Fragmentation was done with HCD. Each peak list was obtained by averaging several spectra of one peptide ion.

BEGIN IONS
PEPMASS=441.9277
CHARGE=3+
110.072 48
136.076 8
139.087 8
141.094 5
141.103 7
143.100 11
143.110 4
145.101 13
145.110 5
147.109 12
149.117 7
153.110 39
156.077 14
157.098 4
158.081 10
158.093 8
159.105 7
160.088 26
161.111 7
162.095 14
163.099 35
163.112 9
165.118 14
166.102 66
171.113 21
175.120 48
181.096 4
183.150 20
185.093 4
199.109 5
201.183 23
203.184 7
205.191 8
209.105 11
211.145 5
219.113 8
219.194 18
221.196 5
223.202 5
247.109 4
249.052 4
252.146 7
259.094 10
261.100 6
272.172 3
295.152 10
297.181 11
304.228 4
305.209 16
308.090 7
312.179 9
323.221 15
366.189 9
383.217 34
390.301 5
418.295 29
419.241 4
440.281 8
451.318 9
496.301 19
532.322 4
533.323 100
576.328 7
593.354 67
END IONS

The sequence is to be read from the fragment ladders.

Neutral precursor mass: 1322.761 Da, from m/z 441.9277 at charge 3+.

Series: y; read from: C-terminus; start: water plus a proton (19.018):
y1 175.120: +156.102 = R
y2 312.179: +137.059 = H
y3 383.217: +71.038 = A
y4 496.301: +113.084 = L/I
y5 593.354: +97.053 = P
From the final y ion to the full peptide (MH+): 730.41 = a gap, not read here

In the b series, reading runs from the N-terminus and begins at a proton (1.007):
b1 418.295: +417.288 = L/I with the terminal +304.21
b2 533.323: +115.028 = D

Joining the ladders at b 533.323 and y 593.354: 198.10 = a gap that could be P + T

From these steps alone: (itraq8)-LD(198.10 Da)PLAHR. L stands for leucine or isoleucine, which have the same mass.

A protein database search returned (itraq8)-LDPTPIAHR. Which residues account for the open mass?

198.10 Da is PT, whose residues add up to 198.100.
Calculated mass 1322.761 Da; observed 1322.761 Da.

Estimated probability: 99%
Fragment matches: y1 at 175.120, y2 at 312.179, y3 at 383.217, y4 at 496.301, y5 at 593.354, y5^2 at 297.181, b1 at 418.295, b2 at 533.323, y1-NH3 at 158.093, y2-NH3 at 295.152, y3-NH3 at 366.189, y5-NH3 at 576.328, a1 at 390.301, internal PT-CO at 171.113, internal PT-H2O at 181.096, internal PI-CO at 183.150, internal PT at 199.109, internal AH at 209.105, internal PI at 211.145, internal PIAH at 419.241, Imm-H at 110.072, tag ion at 305.209